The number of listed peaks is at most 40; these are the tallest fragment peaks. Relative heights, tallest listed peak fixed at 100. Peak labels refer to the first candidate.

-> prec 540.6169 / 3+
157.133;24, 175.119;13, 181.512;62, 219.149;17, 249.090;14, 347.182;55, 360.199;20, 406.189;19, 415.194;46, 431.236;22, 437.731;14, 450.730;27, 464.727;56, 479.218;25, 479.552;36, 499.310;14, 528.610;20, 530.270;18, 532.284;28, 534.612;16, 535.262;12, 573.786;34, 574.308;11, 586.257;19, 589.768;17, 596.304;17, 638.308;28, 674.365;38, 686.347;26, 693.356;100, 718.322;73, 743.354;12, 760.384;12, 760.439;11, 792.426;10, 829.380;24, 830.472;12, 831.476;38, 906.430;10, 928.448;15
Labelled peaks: 175.119 y1+, 360.199 y3+, 431.236 y4+, 532.284 y5+, 534.612 precursor-H2O+++, 574.308 y11++, 674.365 y13++, 906.430 y9+
Leading candidate: SGQSLLKADSTTAANR
Estimated confidence: strong
Molecular formula: C65H114N22O26
Mass error: +0.9 ppm
Explained intensity: 15%
Backbone bonds with an ion: 7 of 15
Taxon: Chlamydomonas reinhardtii
Precursor neutral mass: 1618.829 Da
Stretches of unproven order: S1-Q3, S4-L5, L6-K7, A8-T11, A14-N15

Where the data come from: The analysed material came from Chlamydomonas reinhardtii. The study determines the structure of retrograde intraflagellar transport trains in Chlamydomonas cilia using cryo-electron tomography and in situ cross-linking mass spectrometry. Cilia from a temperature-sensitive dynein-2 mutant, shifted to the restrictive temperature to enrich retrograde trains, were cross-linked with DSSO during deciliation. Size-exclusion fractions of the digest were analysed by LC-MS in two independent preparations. Sample details: strain: CC-4422 (dhc1b-3, mt+); genotype: dhc1b-3 temperature-sensitive dynein-2 heavy chain mutant; material: cilia; treatment: 34 °C for 10 hours, in situ DSSO cross-linking; medium: Tris-acetate-phosphate (TAP); extract: DSSO cross-linked peptides, size exclusion chromatography fraction; fraction: SEC B12. The protein sample was treated with trypsin for digestion. Spectrometer: Orbitrap Eclipse.